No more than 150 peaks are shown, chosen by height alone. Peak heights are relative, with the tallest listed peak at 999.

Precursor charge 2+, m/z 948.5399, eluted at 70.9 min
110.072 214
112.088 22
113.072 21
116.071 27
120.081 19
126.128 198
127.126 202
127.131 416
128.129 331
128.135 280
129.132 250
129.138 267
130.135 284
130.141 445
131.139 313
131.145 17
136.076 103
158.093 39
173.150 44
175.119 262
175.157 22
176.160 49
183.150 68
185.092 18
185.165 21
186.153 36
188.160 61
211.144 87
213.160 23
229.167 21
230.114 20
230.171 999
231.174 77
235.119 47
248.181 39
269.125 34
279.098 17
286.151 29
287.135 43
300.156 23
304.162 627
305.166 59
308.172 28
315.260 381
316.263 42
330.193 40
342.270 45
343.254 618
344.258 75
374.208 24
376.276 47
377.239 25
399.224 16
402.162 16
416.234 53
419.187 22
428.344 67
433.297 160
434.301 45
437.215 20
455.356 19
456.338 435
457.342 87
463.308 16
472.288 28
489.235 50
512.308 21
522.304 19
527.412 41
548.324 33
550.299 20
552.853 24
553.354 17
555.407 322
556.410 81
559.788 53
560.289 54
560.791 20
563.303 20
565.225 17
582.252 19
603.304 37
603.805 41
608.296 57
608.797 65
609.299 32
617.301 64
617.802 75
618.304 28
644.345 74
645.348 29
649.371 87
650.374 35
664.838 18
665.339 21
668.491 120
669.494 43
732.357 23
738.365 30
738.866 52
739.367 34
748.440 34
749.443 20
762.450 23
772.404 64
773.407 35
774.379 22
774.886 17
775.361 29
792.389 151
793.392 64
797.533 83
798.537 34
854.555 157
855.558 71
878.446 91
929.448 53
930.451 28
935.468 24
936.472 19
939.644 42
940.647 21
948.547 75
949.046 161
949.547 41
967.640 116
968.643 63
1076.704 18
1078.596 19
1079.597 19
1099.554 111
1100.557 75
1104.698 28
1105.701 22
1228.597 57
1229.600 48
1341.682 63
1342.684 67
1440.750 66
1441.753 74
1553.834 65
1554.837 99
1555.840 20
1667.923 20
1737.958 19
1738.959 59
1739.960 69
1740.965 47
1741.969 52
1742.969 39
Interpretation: (tmt)-IIVIEGLHPLYDER [99%]
Elemental formula: C85[13C]4H143N20[15N]O24
Error: -3.5 ppm
Intensity explained: 80%
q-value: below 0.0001
Interpreted peaks: 230.171 (intact tag), 304.162 (y(2)+), 343.254 (b(1)+), 130.141 (tag reporter), 456.338 (b(2)+), 127.131 (tag reporter), 315.260 (a(1)+), 128.129 (tag reporter), 555.407 (b(3)+), 131.139 (tag reporter), 130.135 (tag reporter), 128.135 (tag reporter), 129.138 (tag reporter), 175.119 (y(1)+), 129.132 (tag reporter), 110.072 (imm. H), 127.126 (tag reporter), 126.128 (tag reporter), 949.046 (prec++ 13C), 854.555 (b(6)+), 792.389 (y(6)+), 668.491 (b(4)+), 967.640 (b(7)+), 1099.554 (y(9)+), 136.076 (imm. Y), 1554.837 (y(13)+ 13C), 457.342 (b(2)+ 13C), 211.144 (int PL), 797.533 (b(5)+), 556.410 (b(3)+ 13C), 231.174 (intact tag 13C), 948.547 (prec++), 1100.557 (y(9)+ 13C), 344.258 (b(1)+ 13C), 1441.753 (y(12)+ 13C), 855.558 (b(6)+ 13C), 183.150 (int PL-CO), 428.344 (a(2)+), 1342.684 (y(11)+ 13C), 1440.750 (y(12)+), 1553.834 (y(13)+), 793.392 (y(6)+ 13C), 1341.682 (y(11)+), 968.643 (b(7)+ 13C), 305.166 (y(2)+ 13C), 1228.597 (y(10)+), 929.448 (y(7)+), 489.235 (int PLYD), 1229.600 (y(10)+ 13C), 235.119 (int HP), 287.135 (y(2)-NH3+), 669.494 (b(4)+ 13C), 316.263 (a(1)+ 13C), 939.644 (a(7)+), 527.412 (a(3)+), 949.547 (prec++ 13C2), 158.093 (y(1)-NH3+), 798.537 (b(5)+ 13C), 775.361 (y(6)-NH3+), 286.151 (y(2)-H2O+), 1104.698 (b(8)+), 308.172 (int GLH), 930.451 (y(7)+ 13C), 374.208 (int PLY), 552.853 (b(8)++), 300.156 (int IEG), 213.160 (int IV), 1105.701 (b(8)+ 13C), 419.187 (y(3)+), 112.088 (imm. R-NH3), 774.379 (y(6)-H2O+), 940.647 (a(7)+ 13C), 185.165 (int IV-CO), 1555.840 (y(13)+ 13C2), 437.215 (int EGLH), 582.252 (y(4)+), 1076.704 (a(8)+), 553.354 (b(8)++ 13C), 565.225 (y(4)-NH3+), 131.145 (tag reporter), 279.098 (int YD), 399.224 (int VIEG), 402.162 (y(3)-NH3+)

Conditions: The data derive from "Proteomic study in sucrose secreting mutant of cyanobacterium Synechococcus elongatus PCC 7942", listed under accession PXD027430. Origin (species): Synechococcus elongatus PCC 7942 = FACHB-805. Sample conditions: strain: PCC 7942. Digestion protease: trypsin. Measured on Q Exactive HF.